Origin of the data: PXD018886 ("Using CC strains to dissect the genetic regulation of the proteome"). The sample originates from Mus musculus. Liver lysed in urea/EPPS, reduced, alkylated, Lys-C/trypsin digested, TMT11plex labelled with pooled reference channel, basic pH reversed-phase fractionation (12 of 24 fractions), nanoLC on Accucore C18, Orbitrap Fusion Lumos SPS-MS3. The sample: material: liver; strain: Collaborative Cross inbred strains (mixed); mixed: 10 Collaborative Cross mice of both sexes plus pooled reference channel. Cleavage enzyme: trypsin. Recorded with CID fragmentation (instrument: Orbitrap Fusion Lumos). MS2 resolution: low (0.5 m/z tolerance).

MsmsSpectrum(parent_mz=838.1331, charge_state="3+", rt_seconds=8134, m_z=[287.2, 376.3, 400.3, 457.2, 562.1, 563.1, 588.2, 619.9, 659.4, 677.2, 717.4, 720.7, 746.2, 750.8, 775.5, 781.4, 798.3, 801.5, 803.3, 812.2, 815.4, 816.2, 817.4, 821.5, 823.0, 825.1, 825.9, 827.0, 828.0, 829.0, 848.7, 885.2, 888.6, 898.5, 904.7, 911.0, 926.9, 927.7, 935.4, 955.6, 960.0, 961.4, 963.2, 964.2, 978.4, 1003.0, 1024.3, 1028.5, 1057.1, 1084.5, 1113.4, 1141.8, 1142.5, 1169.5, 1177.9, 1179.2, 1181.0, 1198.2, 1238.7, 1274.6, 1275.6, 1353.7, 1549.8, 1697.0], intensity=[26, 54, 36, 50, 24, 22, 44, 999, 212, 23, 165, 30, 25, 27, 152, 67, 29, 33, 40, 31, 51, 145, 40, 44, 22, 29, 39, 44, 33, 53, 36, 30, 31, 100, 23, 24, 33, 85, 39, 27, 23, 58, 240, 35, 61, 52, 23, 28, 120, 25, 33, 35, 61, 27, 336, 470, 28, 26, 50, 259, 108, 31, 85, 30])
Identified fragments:
376.3	y1 +K(+229.16)
562.1	y2 +W
659.4	y3 +P
815.4	y4 +R
978.4	y5 +Y
1238.7	y7 +FI
619.9	y7²⁺
1353.7	y8 +D
1549.8	y10 +PV
775.5	y10²⁺
1697.0	y11 +F
898.5	y12²⁺ +V
963.2	y13²⁺ +E
1028.5	y14²⁺ +M
1057.1	y15²⁺ +G
287.2	b1 +(+229.16)-G
400.3	b2 +L
457.2	b3 +G
588.2	b4 +M
717.4	b5 +E
816.2	b6 +V
1274.6	b10
927.7	b14²⁺
817.4	b6 13C
1275.6	b10 13C
Ranked matches:
- (+229.16)-GLGMEVFPVDFIYRPWK(+229.16) (confidence 99%)
Mods: a TMT 6/10/11-plex tag on the N-terminus and a TMT 6/10/11-plex tag on K17
Monoisotopic mass: 2511.3754 Da
Precursor error: +0.8 ppm
Matched intensity: 61%
Bonds covered: 14 of 16
Precursor neutral mass: 2511.377 Da
Order not fixed by the main ion series: P8-V9, F11-I12